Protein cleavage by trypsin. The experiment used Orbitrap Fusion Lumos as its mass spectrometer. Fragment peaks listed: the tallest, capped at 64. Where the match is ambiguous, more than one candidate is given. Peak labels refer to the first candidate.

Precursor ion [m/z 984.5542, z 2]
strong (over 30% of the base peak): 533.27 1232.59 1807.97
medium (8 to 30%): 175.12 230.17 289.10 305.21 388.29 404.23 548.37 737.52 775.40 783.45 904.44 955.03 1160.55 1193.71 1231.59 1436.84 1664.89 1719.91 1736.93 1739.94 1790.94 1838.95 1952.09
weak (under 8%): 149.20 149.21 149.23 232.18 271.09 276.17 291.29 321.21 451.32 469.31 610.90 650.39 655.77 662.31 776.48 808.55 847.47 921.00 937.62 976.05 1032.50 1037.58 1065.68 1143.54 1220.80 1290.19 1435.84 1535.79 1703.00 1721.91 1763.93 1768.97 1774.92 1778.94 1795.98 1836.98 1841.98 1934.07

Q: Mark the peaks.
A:
y1: 175.12
y2: 276.17
cleaved tag: 305.21
y3: 404.23
y4: 533.27
y5: 662.31
b1: 737.52
y6: 775.40
b2: 808.55
y7: 904.44
precursor-NH3^2+: 976.05
y8: 1032.50
y9: 1160.55
b5: 1193.71
y10: 1231.59
b7: 1435.84

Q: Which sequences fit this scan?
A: (tmtpro)-K(tmtpro)AQQELEEQTR (99%)

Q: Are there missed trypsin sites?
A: Yes; the enzyme missed 1, after K1.

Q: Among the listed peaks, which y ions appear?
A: y1, y2, y3, y4, y5, y6, y7, y8, y9 and y10.

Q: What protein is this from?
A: Moesin (Msn, P26041), residues 360 to 370.